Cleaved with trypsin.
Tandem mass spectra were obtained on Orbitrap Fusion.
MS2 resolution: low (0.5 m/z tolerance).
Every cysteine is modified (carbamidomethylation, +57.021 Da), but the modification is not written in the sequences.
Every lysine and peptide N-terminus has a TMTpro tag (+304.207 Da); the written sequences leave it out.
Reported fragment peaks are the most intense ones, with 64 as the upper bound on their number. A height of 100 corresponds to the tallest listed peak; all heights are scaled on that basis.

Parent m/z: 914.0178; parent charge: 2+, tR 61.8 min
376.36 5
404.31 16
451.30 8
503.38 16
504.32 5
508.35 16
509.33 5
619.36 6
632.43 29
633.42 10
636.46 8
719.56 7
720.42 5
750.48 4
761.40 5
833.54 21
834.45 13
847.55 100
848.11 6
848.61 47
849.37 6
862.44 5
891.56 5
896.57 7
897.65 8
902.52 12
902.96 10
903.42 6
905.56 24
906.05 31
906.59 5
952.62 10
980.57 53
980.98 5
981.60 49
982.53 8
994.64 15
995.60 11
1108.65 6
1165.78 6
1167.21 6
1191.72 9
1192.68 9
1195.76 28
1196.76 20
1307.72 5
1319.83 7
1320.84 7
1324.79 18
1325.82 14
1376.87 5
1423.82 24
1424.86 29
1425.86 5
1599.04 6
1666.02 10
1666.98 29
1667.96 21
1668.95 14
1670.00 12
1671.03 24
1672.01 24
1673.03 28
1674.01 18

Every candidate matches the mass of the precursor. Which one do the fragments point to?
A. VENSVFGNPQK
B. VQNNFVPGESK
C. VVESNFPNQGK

C: VVESNFPNQGK. Looking at matched b and y ions, we get 8 for A, 4 for B and 19 for C.

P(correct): 99%
Explained peaks: 376.36 [a1+], 404.31 [b1+], 451.30 [y1+], 503.38 [b2+], 504.32 [b2+ isotope], 508.35 [y2+], 509.33 [y2+ isotope], 619.36 [y3-NH3+], 632.43 [b3+], 633.42 [b3+ isotope], 636.46 [y3+], 719.56 [b4+], 750.48 [y4+], 833.54 [b5+], 834.45 [b5+ isotope], 847.55 [y5+], 952.62 [a6+], 980.57 [b6+], 994.64 [y6+], 995.60 [y6+ isotope], 1108.65 [y7+], 1191.72 [b8+], 1195.76 [y8+], 1196.76 [y8+ isotope], 1307.72 [y9-NH3+], 1319.83 [b9+], 1324.79 [y9+], 1325.82 [y9+ isotope], 1376.87 [b10+], 1423.82 [y10+]